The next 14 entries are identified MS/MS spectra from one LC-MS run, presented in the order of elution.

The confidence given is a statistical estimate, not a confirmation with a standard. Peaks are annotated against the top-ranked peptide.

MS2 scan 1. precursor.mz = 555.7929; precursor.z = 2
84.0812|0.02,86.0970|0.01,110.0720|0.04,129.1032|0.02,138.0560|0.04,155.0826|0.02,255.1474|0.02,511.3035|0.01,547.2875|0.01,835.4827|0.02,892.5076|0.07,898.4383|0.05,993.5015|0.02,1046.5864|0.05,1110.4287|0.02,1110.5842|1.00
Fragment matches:
84.0812 → K-NH3 immonium
86.0970 → L/I immonium
110.0720 → H immonium
155.0826 → b2-CH4SO
255.1474 → y2
511.3035 → y4
835.4827 → y7
892.5076 → y8
993.5015 → b9
1110.5842 → parent
Leading candidate: AM(+15.99)GPNIKQHV (prob. 90%)

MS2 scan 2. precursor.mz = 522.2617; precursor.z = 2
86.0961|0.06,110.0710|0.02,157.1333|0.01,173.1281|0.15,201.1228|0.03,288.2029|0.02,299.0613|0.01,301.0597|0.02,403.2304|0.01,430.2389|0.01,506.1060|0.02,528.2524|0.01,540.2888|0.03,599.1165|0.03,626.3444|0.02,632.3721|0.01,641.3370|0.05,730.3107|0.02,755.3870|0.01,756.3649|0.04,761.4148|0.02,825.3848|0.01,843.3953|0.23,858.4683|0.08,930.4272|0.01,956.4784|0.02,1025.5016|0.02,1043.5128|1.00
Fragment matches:
86.0961 → L/I immonium
110.0710 → H immonium
173.1281 → a2
201.1228 → b2
288.2029 → y2
403.2304 → y3
540.2888 → y4
641.3370 → y5
756.3649 → y6
825.3848 → y7-H2O
843.3953 → y7
956.4784 → y8
1043.5128 → parent
Leading candidate: SLSDTHDRL (prob. 99%)

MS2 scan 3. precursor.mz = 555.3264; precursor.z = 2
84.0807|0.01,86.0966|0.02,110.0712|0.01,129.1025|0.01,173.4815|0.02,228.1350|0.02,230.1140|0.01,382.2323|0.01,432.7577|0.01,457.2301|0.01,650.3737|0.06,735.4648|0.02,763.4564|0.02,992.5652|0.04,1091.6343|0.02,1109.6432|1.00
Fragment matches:
84.0807 → K-NH3 immonium
86.0966 → L/I immonium
110.0712 → H immonium
228.1350 → y2-H2O
382.2323 → b6++
432.7577 → b7++
650.3737 → b5
735.4648 → a6
763.4564 → b6
992.5652 → b8
1109.6432 → parent
Leading candidate: RLKHDITQV (prob. 90%)

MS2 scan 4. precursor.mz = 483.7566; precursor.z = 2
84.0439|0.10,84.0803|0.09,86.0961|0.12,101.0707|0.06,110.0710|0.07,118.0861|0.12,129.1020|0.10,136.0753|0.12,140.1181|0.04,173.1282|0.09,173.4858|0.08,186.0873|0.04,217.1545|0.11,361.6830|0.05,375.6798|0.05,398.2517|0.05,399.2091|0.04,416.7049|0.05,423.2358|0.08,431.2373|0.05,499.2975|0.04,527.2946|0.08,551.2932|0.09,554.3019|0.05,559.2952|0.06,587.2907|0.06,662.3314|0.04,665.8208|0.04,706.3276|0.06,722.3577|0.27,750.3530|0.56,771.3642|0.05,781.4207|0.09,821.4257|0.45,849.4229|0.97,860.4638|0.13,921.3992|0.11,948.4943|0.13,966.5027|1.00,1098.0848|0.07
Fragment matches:
84.0439 → Q-NH3 immonium
101.0707 → Q immonium
118.0861 → y1
136.0753 → Y immonium
186.0873 → b2
217.1545 → y2
375.6798 → b7++
399.2091 → b4
416.7049 → b8-NH3++
559.2952 → a6
587.2907 → b6
722.3577 → a7
750.3530 → b7
781.4207 → y7
821.4257 → a8
849.4229 → b8
966.5027 → parent
Leading candidate: GQGRSTYVV (prob. 98%)

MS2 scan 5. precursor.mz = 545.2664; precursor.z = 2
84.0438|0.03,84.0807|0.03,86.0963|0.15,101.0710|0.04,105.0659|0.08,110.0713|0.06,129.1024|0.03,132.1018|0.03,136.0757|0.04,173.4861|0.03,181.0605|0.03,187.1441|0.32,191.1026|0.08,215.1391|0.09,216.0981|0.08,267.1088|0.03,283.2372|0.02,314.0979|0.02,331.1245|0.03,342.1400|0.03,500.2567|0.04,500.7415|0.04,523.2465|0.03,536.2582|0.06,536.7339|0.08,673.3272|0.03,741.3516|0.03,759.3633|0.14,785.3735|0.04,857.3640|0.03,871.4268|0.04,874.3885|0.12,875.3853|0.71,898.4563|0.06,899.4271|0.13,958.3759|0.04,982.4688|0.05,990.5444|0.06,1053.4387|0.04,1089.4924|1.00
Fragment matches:
86.0963 → L/I immonium
136.0757 → Y immonium
187.1441 → a2
191.1026 → y2
215.1391 → b2
500.7415 → b8++
536.2582 → parent-H2O++
673.3272 → y5
871.4268 → a7
875.3853 → y7
899.4271 → b7
982.4688 → b8-H2O
Leading candidate: TISDRYYTA (prob. 99%)

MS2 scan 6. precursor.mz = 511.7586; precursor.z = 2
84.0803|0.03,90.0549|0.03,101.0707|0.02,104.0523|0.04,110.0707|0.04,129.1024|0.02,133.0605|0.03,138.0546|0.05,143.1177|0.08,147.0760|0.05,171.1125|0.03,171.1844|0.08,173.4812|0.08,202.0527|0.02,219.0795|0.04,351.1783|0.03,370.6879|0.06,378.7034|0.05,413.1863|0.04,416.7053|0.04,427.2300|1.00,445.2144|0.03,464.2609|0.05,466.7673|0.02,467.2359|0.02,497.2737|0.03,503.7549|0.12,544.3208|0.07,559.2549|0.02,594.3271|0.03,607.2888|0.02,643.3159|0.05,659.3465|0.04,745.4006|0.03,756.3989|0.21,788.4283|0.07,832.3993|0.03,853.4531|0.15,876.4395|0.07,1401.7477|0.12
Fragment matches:
90.0549 → y1
104.0523 → M immonium
110.0707 → H immonium
147.0760 → y2
351.1783 → b4
464.2609 → b5
467.2359 → b10++
559.2549 → y6
745.4006 → b8
876.4395 → b9
Leading candidate: AAAHLPPSMGA (prob. 90%)

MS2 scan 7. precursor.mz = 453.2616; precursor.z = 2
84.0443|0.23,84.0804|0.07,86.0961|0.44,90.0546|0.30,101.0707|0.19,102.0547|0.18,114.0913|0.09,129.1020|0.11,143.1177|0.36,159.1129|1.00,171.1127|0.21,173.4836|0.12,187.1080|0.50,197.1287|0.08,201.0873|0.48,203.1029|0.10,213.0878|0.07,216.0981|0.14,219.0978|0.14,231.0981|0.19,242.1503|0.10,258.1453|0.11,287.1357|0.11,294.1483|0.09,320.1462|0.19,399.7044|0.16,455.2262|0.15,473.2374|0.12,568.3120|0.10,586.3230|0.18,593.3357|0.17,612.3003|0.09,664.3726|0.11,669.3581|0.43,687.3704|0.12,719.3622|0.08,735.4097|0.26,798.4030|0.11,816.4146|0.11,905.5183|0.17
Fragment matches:
84.0804 → K-NH3 immonium
86.0961 → L/I immonium
102.0547 → y1-CH4SO
143.1177 → a2
171.1127 → b2
242.1503 → b3
294.1483 → y2
593.3357 → y5
664.3726 → y6
735.4097 → y7
905.5183 → parent
Leading candidate: GIAASLVKM(+15.99) (prob. 99%)

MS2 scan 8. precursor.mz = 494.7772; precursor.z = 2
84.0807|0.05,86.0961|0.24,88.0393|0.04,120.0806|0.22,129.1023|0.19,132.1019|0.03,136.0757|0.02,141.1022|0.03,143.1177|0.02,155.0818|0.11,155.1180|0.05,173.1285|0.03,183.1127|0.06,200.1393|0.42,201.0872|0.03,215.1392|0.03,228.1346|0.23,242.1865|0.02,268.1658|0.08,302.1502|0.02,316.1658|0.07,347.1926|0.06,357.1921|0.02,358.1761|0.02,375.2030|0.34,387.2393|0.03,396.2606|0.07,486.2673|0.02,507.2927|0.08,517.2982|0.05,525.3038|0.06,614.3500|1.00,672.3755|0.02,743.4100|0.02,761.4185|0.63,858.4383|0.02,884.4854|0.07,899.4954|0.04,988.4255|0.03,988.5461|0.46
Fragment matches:
84.0807 → K-NH3 immonium
86.0961 → L/I immonium
120.0806 → F immonium
155.0818 → int. PG
200.1393 → a2
201.0872 → y2-H2O
228.1346 → b2
242.1865 → int. LK
268.1658 → int. PGL
302.1502 → int. FPG
347.1926 → y3
357.1921 → b3-H2O
358.1761 → b3-NH3
375.2030 → b3
396.2606 → int. PGLK
486.2673 → parent-NH3++
517.2982 → y5
525.3038 → int. PGLKE
614.3500 → y6
743.4100 → y7-H2O
761.4185 → y7
899.4954 → b8
988.5461 → parent
Leading candidate: NLFPGLKEA (prob. 99%)

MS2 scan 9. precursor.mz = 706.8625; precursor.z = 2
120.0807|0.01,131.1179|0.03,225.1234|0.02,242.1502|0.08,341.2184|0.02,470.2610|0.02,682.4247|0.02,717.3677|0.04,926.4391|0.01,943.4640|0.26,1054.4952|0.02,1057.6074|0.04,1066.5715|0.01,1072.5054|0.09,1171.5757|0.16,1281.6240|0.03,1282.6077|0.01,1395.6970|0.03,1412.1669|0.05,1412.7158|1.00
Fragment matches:
225.1234 → b2-NH3
242.1502 → b2
341.2184 → b3
470.2610 → b4
717.3677 → y5
926.4391 → y7-NH3
943.4640 → y7
1054.4952 → y8-H2O
1072.5054 → y8
1171.5757 → y9
1281.6240 → b10
1282.6077 → y10-NH3
1412.7158 → parent
Leading candidate: LQVEPEWRNEL (prob. 99%)

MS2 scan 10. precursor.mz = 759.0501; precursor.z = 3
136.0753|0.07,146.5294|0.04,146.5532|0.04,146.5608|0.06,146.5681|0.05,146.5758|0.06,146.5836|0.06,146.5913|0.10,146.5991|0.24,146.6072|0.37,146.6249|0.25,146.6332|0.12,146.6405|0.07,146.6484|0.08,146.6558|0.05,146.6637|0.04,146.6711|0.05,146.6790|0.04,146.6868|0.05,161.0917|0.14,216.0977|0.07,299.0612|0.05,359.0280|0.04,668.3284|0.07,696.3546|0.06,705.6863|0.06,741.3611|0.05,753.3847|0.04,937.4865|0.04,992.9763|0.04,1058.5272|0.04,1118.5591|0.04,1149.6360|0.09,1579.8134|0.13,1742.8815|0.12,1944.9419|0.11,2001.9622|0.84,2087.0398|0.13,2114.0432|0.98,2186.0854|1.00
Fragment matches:
136.0753 → Y immonium
161.0917 → y2
216.0977 → b2
937.4865 → b8
992.9763 → b19-NH3++
1149.6360 → b10
1579.8134 → b15
1742.8815 → b16
1944.9419 → b18
2001.9622 → b19
2186.0854 → b21
Leading candidate: SQVDTLRHVISQTGGYSDGLAA (prob. 90%)

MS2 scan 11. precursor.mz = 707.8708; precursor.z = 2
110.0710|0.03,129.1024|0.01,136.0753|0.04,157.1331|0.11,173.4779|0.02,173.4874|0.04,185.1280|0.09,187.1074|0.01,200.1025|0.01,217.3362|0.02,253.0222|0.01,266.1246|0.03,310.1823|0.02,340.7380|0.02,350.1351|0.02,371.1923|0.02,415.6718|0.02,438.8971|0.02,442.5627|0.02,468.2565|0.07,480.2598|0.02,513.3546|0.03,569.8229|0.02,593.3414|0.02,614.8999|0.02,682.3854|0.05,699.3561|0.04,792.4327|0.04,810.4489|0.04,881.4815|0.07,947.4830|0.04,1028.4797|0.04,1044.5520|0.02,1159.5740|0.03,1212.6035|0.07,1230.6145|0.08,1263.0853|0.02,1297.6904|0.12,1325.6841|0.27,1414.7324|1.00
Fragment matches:
110.0710 → H immonium
136.0753 → Y immonium
157.1331 → a2
185.1280 → b2
200.1025 → int. AQ
266.1246 → int. HQ
350.1351 → int. ADY
371.1923 → b4
468.2565 → y4
480.2598 → int. QTIH
682.3854 → y6
699.3561 → parent-NH3++
792.4327 → y7-H2O
810.4489 → y7
881.4815 → y8
947.4830 → b9
1044.5520 → y9
1159.5740 → y10
1212.6035 → b11
1230.6145 → y11
1297.6904 → a12
1325.6841 → b12
1414.7324 → parent
Leading candidate: ALADYAQTIHQLA (prob. 99%)

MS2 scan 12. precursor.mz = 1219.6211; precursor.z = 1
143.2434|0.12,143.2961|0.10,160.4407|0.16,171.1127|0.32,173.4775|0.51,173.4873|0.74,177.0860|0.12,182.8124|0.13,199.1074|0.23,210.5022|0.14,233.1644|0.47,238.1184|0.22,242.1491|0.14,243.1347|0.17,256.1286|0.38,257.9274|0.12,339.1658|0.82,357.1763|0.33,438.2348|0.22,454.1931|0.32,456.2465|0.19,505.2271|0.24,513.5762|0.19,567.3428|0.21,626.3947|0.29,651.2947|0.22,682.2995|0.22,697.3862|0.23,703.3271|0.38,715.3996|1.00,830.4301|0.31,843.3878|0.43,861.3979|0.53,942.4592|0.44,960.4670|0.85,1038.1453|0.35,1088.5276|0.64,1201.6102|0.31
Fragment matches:
171.1127 → int. PT-CO
199.1074 → int. PT
233.1644 → a2
238.1184 → int. PTG-H2O
242.1491 → y2-H2O
243.1347 → int. LE
256.1286 → int. PTG
357.1763 → int. PTGT
456.2465 → int. PTGTV
505.2271 → b4
697.3862 → y7-H2O
703.3271 → b6
715.3996 → y7
830.4301 → y8
843.3878 → b8-H2O
861.3979 → b8
942.4592 → b9-H2O
960.4670 → b9
1088.5276 → b10
1201.6102 → parent-H2O
Leading candidate: FLEDPTGTVQL (prob. 99%)

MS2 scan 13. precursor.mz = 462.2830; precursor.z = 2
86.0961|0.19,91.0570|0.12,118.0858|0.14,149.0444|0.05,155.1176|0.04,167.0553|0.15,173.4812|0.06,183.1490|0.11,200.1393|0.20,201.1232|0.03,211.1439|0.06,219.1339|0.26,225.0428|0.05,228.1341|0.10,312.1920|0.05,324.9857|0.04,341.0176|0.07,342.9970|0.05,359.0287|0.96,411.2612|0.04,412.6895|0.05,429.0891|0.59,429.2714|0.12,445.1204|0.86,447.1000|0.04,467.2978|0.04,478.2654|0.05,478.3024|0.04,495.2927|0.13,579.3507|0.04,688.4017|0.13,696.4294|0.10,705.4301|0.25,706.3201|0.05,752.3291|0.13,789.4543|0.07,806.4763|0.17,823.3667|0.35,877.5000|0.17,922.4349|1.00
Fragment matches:
86.0961 → L/I immonium
118.0858 → y1
200.1393 → a2
201.1232 → y2-H2O
219.1339 → y2
228.1341 → b2
312.1920 → int. PIT
411.2612 → y4-H2O
429.2714 → y4
467.2978 → a5
478.2654 → b5-NH3
495.2927 → b5
688.4017 → b7-NH3
696.4294 → y7
705.4301 → b7
789.4543 → b8-NH3
806.4763 → b8
Leading candidate: NIGPLPITV (prob. 99%)

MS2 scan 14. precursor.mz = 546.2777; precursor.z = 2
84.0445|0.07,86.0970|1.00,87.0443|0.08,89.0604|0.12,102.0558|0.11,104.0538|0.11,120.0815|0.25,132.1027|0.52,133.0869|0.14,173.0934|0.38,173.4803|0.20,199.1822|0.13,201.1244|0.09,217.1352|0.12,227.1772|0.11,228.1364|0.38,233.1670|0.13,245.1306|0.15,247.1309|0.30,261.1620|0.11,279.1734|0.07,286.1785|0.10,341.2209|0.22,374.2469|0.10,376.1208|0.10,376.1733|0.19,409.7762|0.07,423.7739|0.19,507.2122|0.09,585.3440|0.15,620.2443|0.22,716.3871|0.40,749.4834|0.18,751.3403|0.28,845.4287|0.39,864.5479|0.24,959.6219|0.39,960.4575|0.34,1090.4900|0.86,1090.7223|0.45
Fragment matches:
84.0445 → E-H2O immonium
86.0970 → L/I immonium
102.0558 → E immonium
104.0538 → M immonium
120.0815 → F immonium
132.1027 → y1
217.1352 → int. PF-CO
228.1364 → b2
245.1306 → int. PF
247.1309 → y2
341.2209 → b3
376.1208 → int. MED
376.1733 → y3
507.2122 → y4
585.3440 → b5
620.2443 → int. PFMED
716.3871 → b6
751.3403 → y6
845.4287 → b7
960.4575 → b8
Leading candidate: VQLPFMEDL (prob. 99%)

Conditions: The sample was prepared from Homo sapiens. Conditions of this sample: run type: fraction series; strain: SK-N-MC expressing HLA-A*02:01; material: cells; health: Ewing sarcoma; treatment: untreated; extract: HLA class I peptides (bb7.2 immunoprecipitation); fraction: 3. No enzymatic digestion preceded the measurement of these peptides. Measurements were performed with Orbitrap Fusion as the instrument.